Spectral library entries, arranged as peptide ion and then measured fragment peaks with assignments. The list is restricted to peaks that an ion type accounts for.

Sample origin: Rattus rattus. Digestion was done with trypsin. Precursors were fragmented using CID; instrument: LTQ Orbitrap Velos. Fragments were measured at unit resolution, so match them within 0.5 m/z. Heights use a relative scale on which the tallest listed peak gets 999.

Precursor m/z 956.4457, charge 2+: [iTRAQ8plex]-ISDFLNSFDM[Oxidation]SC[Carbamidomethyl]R
-----
[620.45, 999] b3
[505.43, 740] b2
[1343.77, 697] b9
[418.60, 558] b1
[1344.83, 481] b9 13C
[1494.66, 442] y12
[1228.83, 428] b8
[1495.68, 421] y12 13C
[1229.77, 373] b8 13C
[1292.79, 369] y10
[1293.74, 357] y10 13C
[880.44, 325] b5
[569.38, 325] y4
[767.53, 258] b4
[621.51, 236] b3 13C
[506.45, 167] b2 13C
[881.58, 153] b5 13C
[918.30, 115] y7
[419.59, 103] b1 13C
[768.52, 103] b4 13C
[570.39, 84] y4 13C
[919.42, 67] y7 13C
-----
Assignment confidence: 0.99

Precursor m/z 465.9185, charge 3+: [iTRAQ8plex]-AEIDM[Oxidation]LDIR
-----
[505.35, 999] b2
[403.37, 558] y3
[390.00, 484] y6^2
[516.35, 437] y4
[288.41, 421] y2
[376.37, 376] b1
[618.33, 362] b3
[778.17, 354] y6
[554.92, 271] b7^2
[663.26, 247] y5
[332.53, 203] y5^2
[506.32, 159] b2 13C
[733.21, 149] b4
[497.42, 146] b6^2
[779.17, 132] y6 13C
[367.45, 128] b4^2
[611.43, 109] b8^2
[431.93, 104] b5-H2O^2
[517.37, 103] y4 13C
[545.97, 98] b7-H2O^2
[404.38, 88] y3 13C
[510.96, 76] y8^2
[619.29, 75] b3 13C
[664.24, 73] y5 13C
[175.25, 73] y1
[377.43, 64] b1 13C
[440.80, 63] b5^2
[600.34, 56] b3-H2O
[734.23, 43] b4 13C
[487.36, 36] b2-H2O
-----
Assignment confidence: 0.99

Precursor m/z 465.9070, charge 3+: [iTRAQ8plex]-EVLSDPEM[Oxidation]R
-----
[548.25, 999] y4
[533.34, 913] b2
[375.99, 519] y6^2
[750.11, 517] y6
[646.30, 482] b3
[274.95, 415] y4^2
[367.48, 388] b4^2
[434.39, 323] b1
[415.80, 311] b5-H2O^2
[432.49, 278] y7^2
[663.16, 258] y5
[549.22, 233] y4 13C
[424.96, 221] b5^2
[751.09, 170] y6 13C
[534.31, 163] b2 13C
[332.46, 151] y5^2
[647.29, 134] b3 13C
[848.17, 101] b5
[358.33, 89] b4-H2O^2
[664.16, 74] y5 13C
[435.34, 45] b1 13C
[849.21, 33] b5 13C
[515.18, 26] b2-H2O
-----
Assignment confidence: 0.99